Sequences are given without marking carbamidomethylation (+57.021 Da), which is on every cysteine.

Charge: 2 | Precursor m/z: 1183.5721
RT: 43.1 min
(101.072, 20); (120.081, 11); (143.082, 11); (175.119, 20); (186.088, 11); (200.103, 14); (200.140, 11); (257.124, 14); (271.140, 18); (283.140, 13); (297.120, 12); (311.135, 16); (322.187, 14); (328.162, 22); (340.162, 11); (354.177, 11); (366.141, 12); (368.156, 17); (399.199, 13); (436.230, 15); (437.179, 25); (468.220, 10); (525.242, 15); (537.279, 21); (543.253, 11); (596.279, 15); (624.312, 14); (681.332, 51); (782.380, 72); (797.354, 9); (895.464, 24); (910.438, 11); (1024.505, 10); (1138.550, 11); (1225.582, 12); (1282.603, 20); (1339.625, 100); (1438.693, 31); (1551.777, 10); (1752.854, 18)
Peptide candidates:
1) AAQGAGSAGGSLVGGSNEITGSTNFR 0.99
Mods: none
Molecular formula: C96H156N32O38
Theoretical neutral mass: 2365.1258 Da
Mass error: +1.6 ppm
Intensity explained: 84%
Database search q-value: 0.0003
Neutral mass: 2365.130 Da
Stretches of unproven order: G6-S7, G9-S11
Fragment assignments: [(175.119, "y1+"), (322.187, "y2+"), (436.230, "y3+"), (537.279, "y4+"), (624.312, "y5+"), (681.332, "y6+"), (782.380, "y7+"), (895.464, "y8+"), (1024.505, "y9+"), (1138.550, "y10+"), (1225.582, "y11+"), (1282.603, "y12+"), (1339.625, "y13+"), (1438.693, "y14+"), (1551.777, "y15+"), (1752.854, "y18+"), (143.082, "b2+"), (271.140, "b3+"), (328.162, "b4+"), (399.199, "b5+"), (543.253, "b7+"), (311.135, "b4-NH3+"), (525.242, "b7-H2O+"), (596.279, "b8-H2O+"), (797.354, "b11-H2O+"), (910.438, "b12-H2O+"), (186.088, "internal-QG"), (200.103, "internal-AQ"), (257.124, "internal-AQG"), (101.072, "imm. Q"), (120.081, "imm. F")]

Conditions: Sample species: Mus musculus. Sample conditions: treatment: pulsed SILAC heavy lysine diet. Cleaved with trypsin. How were the ions fragmented? By HCD.